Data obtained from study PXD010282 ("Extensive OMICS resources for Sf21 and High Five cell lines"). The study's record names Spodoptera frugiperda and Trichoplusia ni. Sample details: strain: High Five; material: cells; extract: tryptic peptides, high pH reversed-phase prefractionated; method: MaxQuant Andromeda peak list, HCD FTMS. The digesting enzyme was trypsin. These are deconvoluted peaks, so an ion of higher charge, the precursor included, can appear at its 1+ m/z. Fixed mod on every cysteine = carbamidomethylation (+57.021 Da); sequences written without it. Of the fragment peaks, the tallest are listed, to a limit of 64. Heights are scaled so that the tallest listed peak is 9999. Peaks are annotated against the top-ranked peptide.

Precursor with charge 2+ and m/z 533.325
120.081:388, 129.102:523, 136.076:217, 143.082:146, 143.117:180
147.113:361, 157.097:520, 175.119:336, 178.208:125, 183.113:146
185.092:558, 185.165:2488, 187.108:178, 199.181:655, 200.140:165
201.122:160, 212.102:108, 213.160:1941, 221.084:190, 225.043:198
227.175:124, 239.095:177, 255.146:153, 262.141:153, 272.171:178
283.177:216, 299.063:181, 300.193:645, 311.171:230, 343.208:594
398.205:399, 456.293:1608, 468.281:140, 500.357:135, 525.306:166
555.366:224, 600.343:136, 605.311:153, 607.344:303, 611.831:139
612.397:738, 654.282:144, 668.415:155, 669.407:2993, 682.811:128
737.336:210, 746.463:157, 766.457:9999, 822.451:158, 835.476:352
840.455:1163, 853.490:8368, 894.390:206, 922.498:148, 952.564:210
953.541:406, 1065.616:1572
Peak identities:
129.102: int. GV-CO
157.097: int. GV
175.119: y1
185.092: int. SP
185.165: a2
187.108: int. VS
212.102: int. PGG
213.160: b2
255.146: y2-NH3
272.171: y2
300.193: b3
311.171: int. PGGV
343.208: y3
456.293: y4
555.366: y5
669.407: y7
766.457: y8
835.476: y9-H2O
853.490: y9
952.564: y10
Matches:
#1 LVSPGGVLAPR (very strong)
Matched intensity: 75% | Observed mass: 1064.635 Da | Order not fixed by the main ion series: none